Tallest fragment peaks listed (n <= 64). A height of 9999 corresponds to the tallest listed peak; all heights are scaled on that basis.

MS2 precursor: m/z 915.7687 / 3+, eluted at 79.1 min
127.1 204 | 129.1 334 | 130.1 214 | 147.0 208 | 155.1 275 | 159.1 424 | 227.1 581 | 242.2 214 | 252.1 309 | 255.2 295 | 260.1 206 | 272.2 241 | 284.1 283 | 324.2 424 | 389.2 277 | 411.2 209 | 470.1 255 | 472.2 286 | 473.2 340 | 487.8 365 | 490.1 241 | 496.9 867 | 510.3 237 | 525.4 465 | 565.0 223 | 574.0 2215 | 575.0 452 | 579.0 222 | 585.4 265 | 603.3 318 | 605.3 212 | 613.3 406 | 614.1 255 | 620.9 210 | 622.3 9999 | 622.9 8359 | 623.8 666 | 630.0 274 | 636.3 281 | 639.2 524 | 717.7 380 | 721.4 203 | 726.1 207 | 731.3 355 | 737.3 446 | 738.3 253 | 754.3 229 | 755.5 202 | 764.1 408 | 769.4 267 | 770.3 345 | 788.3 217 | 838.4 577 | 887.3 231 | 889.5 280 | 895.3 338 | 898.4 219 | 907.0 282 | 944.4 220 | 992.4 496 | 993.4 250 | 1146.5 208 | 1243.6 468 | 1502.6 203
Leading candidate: MKETIQGTGSWGPEPPGPGTTYSNPR 99%
Precursor error: -0.8 ppm
Protein's organism: Mus musculus
Measured neutral mass: 2744.284 Da
Stretches of unproven order: M1-K2, G9-E14, P16-G17, S23-N24, P25-R26
Fragment assignments:
y(2)	272.2
y(4)	473.2
y(5)	636.3
y(6)	737.3
y(7)	838.4
y(8)	895.3
y(9)	992.4
y(9)^2+	496.9
y(11)	1146.5
y(11)^2+	574.0
y(12)^2+	622.3
b(2)	260.1
b(3)	389.2
b(4)	490.1
b(5)	603.3
b(6)	731.3
b(7)	788.3
b(8)	889.5
b(14)	1502.6
b(2)-H2O	242.2
b(4)-H2O	472.2
b(5)-H2O	585.4
immonium W	159.1
y(6) isotope	738.3
y(9) isotope	993.4

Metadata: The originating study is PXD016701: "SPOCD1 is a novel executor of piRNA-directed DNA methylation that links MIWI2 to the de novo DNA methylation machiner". Sample origin: Mus musculus. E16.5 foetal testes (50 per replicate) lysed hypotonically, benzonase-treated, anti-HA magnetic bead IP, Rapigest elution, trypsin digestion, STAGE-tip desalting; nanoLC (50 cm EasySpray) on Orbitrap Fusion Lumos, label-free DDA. Experimental condition: material: foetal testis; time: embryonic day 16.5; genotype: Spocd1 HA-tagged (Spocd1HA/+); treatment: benzonase; extract: anti-HA immunoprecipitation. Proteins were digested with trypsin. Tandem mass spectra were obtained on Orbitrap Fusion Lumos by means of HCD fragmentation. Low-resolution MS/MS; allow 0.5 m/z on fragment masses.